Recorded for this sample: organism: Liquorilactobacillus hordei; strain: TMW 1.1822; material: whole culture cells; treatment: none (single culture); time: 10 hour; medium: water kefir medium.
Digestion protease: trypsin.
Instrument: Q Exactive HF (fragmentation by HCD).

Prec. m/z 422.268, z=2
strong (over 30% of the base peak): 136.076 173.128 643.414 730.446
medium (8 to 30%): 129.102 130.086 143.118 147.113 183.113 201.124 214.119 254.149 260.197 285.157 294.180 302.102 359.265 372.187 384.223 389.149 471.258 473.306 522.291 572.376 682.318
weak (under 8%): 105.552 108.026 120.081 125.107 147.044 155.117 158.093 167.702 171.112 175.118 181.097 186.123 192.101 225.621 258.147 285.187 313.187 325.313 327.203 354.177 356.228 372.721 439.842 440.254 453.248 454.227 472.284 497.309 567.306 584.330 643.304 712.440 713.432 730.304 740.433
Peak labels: 730.446 [y7+], 643.414 [y6+], 173.128 [a2+], 201.124 [b2+], 572.376 [y5+], 147.113 [y1+], 285.157 [internal AVN], 260.197 [y2+], 473.306 [y4+], 143.118 [internal AV-CO], 384.223 [internal AVNV], 129.102 [y1-H2O+], 183.113 [b2-H2O+], 254.149 [b3-H2O+], 372.187 [internal SAVN], 214.119 [internal VN], 130.086 [y1-NH3+], 359.265 [y3+], 313.187 [internal VNV], 171.112 [internal AV], 186.123 [internal VN-CO], 712.440 [y7-H2O+], 327.203 [internal NVL], 258.147 [internal SAV]
Peptide call: LSAVNVLK
Conf.: 0.99
Close rivals: none found
Molecular formula: C38H70N10O11
Monoisotopic mass: 842.5226 Da
Intensity explained: 68%
Backbone bonds with an ion: 7 of 7
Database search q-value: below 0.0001
From protein: HEAT repeat domain-containing protein (BSQ50_11995, A0A3S6R3L0)
Protein's organism: Liquorilactobacillus nagelii
Neutral mass: 842.521 Da
Order not shown by the fragments: none